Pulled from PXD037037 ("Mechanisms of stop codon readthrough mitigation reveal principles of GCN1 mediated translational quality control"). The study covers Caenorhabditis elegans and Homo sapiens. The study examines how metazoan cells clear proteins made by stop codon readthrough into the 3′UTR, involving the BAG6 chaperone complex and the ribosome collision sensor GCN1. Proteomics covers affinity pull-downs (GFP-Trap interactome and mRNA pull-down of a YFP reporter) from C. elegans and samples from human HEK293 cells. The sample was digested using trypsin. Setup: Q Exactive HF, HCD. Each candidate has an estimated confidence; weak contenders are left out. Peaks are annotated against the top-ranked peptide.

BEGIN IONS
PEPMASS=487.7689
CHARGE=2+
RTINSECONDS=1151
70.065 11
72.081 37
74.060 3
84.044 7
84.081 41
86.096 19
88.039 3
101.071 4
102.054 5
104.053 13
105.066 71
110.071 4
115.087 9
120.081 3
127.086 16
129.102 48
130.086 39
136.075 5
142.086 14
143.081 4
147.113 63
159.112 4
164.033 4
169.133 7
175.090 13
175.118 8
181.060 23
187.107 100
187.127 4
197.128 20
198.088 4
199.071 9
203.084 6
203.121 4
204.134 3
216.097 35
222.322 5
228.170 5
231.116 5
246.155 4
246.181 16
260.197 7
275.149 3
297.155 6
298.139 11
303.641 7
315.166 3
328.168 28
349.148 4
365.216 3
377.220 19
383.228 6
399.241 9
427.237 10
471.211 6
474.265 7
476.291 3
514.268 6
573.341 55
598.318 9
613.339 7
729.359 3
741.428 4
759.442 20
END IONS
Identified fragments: 70.065: imm. P, 72.081: imm. V, 84.044: imm. Q-NH3, 84.081: imm. K-NH3, 101.071: imm. Q, 104.053: imm. M, 129.102: y1-H2O, 130.086: y1-NH3, 147.113: y1, 198.088: b2-H2O, 199.071: b2-NH3, 216.097: b2, 228.170: y2-H2O, 246.181: y2, 328.168: PVM internal, 377.220: y3, 383.228: K[+58.0055]PV internal, 427.237: PVMV internal, 476.291: y4, 514.268: K[+58.0055]PVM internal, 573.341: y5, 598.318: b5, 729.359: b6, 759.442: y6
Peptide matches:
  SQK[+58.0055]PVMVK, probability 75%
Measured neutral mass: 973.523 Da